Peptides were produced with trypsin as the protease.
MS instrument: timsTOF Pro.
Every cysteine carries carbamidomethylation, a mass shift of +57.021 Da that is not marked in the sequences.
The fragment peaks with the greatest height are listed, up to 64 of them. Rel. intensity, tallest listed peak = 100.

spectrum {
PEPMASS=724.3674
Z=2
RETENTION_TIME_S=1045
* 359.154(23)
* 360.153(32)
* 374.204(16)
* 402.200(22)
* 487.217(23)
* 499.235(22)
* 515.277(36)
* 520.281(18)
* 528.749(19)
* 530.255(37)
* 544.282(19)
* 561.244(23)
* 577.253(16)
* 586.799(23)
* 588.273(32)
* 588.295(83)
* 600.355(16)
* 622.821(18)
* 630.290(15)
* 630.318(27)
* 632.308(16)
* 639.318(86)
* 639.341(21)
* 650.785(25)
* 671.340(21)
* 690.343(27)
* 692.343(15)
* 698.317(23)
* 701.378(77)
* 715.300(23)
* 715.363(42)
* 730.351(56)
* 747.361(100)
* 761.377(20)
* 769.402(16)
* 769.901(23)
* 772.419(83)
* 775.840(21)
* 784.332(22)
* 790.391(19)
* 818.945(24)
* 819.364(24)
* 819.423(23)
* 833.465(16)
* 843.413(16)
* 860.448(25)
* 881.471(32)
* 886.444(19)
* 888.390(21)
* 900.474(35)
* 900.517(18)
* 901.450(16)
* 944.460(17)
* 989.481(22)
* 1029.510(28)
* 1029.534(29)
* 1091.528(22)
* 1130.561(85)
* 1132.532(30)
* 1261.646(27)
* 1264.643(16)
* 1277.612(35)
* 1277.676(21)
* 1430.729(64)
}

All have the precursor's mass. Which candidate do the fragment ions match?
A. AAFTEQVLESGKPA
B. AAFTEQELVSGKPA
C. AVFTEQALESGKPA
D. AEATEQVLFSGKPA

C
Compare the matched b and y ions: 6 for A, 2 for B, 12 for C and 2 for D.

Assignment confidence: probable, 90%
Identified fragments: internal-TEQ (359.154), b5-H2O (530.255), y6 (588.295), y12-H2O++ (630.318), y12++ (639.318), b13-NH3++ (671.340), y7 (701.378), precursor-H2O++ (715.363), b7 (747.361), y8 (772.419), b8-NH3 (843.413), b8 (860.448), y9 (900.474), b9 (989.481), y10 (1029.510), y11 (1130.561), b12 (1261.646), y12 (1277.612)